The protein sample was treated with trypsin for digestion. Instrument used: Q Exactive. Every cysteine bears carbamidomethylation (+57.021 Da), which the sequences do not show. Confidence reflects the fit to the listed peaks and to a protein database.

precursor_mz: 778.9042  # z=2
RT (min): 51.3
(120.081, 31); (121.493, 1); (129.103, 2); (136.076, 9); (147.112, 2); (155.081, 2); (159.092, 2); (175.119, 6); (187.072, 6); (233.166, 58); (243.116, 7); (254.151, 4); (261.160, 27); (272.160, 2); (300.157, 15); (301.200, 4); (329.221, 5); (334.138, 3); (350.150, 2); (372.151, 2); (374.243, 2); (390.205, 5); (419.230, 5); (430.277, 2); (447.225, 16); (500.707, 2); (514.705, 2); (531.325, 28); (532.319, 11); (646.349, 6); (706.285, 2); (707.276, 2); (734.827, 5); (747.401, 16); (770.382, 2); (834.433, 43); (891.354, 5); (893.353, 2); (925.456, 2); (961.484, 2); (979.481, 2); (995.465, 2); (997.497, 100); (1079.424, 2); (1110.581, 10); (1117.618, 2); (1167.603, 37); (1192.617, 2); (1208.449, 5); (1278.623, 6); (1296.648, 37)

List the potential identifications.
FIEGIYSTDTGVVR (99%)

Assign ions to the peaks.
* 997.497 = y9
* 233.166 = a2
* 834.433 = y8
* 1167.603 = y11
* 1296.648 = y12
* 120.081 = imm F
* 531.325 = y5
* 261.160 = b2
* 747.401 = y7
* 447.225 = b4
* 300.157 = int. IEG
* 1110.581 = y10
* 136.076 = imm Y
* 646.349 = y6
* 175.119 = y1
* 187.072 = int. EG
* 419.230 = a4
* 390.205 = b3
* 430.277 = y4
* 979.481 = y9-H2O
* 770.382 = precursor-NH3(2+)

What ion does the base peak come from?
That peak, m/z 997.497, is y9: the last 9 residues (YSTDTGVVR), charge 1+.

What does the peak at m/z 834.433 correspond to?
mz=834.433; ion=y8; description=the last 8 residues (STDTGVVR), charge 1+

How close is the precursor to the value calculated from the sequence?
Theoretical m/z = 778.9014, thus error = +3.6 ppm.

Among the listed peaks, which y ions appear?
y1, y4, y5, y6, y7, y8, y9, y10, y11 and y12.